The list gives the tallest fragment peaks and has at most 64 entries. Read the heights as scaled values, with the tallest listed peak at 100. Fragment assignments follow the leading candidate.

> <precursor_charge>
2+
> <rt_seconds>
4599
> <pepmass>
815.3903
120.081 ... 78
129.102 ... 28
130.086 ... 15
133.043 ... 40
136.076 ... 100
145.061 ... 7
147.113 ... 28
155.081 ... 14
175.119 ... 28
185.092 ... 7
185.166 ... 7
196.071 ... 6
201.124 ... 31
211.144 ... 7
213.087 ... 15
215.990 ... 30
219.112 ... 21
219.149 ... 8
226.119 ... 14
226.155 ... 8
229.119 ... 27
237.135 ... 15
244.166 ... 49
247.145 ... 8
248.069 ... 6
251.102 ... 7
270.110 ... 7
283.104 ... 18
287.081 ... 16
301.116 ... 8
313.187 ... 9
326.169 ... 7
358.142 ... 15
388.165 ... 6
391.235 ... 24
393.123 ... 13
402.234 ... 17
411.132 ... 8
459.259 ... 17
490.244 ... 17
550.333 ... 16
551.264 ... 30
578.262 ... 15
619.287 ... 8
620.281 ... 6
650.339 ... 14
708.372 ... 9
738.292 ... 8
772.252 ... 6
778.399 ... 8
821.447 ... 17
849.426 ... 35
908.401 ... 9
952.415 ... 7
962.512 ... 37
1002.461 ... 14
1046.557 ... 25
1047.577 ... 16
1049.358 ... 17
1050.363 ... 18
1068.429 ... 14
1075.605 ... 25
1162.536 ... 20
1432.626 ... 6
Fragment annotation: {"immonium F": 120.081, "y1-H2O": 129.102, "y1-NH3": 130.086, "immonium C(cam)": 133.043, "immonium Y": 136.076, "b2": 145.061, "y1": 147.113, "y2-H2O": 226.155, "y2": 244.166, "b3-H2O": 287.081, "int. LAQ": 313.187, "int. QVC(cam)": 388.165, "y3": 391.235, "int. C(cam)SY-H2O": 393.123, "int. C(cam)SY": 411.132, "y4": 551.264, "y5": 650.339, "y6": 778.399, "y7": 849.426, "y8": 962.512, "y9": 1075.605}
Top candidate: GSC(cam)SYILAQVC(cam)FPK
Probability: 99%
Other possibilities: -
Modifications: carbamidomethylation on C3 and carbamidomethylation on C11 | Molecular formula: C72H112N18O21S2 | Theoretical neutral mass: 1628.7691 Da | Error: -1.9 ppm | Bond coverage: 10 of 13 | From protein: Mucin-2 (Fcgbpl1, E9PVG8) | Neutral mass: 1628.766 Da | Cleavage: one end was not made by the enzyme | Order not shown by the fragments: G1-S2, C3-Y5

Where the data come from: The biological material was derived from Mus musculus. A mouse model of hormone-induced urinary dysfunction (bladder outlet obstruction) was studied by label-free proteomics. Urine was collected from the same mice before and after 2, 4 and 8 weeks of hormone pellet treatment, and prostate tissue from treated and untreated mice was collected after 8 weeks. Experimental condition: material: prostate; treatment: untreated; time: 8 weeks. Protein digestion was performed with trypsin. Fragment spectra were generated by HCD and measured on Q Exactive.